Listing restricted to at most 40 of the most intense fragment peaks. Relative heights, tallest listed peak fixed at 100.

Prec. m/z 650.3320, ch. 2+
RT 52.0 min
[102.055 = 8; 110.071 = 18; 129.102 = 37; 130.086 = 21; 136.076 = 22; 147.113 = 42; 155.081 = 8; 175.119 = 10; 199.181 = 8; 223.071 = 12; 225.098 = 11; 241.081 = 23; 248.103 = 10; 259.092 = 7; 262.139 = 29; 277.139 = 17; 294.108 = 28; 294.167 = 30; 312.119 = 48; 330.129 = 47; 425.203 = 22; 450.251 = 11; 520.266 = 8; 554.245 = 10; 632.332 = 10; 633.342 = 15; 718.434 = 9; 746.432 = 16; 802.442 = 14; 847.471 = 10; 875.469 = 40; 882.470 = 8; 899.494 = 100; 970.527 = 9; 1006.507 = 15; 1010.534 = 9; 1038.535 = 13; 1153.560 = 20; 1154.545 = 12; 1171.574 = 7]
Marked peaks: 147.113: y1, 632.332: y6, 802.442: y8, 899.494: y9, 450.251: y9(2+), 970.527: y10, 259.092: b2, 330.129: b3, 129.102: y1-H2O, 130.086: y1-NH3, 882.470: y9-NH3, 241.081: b2-H2O, 312.119: b3-H2O, 155.081: internal PG, 102.055: E immonium
Candidates, best first: {"[+42.0106]-ESAAPGLNATAQK": "likely, 80%"}
Observed mass: 1298.649 Da
Further peaks fit a co-eluting peptide: HRPELIEYDK (2+, m/z 650.34): 262.139: y2, 294.167: b2, 425.203: y3, 520.266: b4, 554.245: y4, 633.342: b5, 746.432: b6, 875.469: b7, 1006.507: y8, 1038.535: b8, 1153.560: b9

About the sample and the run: Sample from Mus musculus. Sample conditions: material: whole brain lysate immunoprecipitate; treatment: anti-Gαo IP, GTPγS; dose: 100 µM nucleotide; extract: gel plug in-gel tryptic digest. The proteins were cleaved with trypsin. The data come from Q Exactive Plus.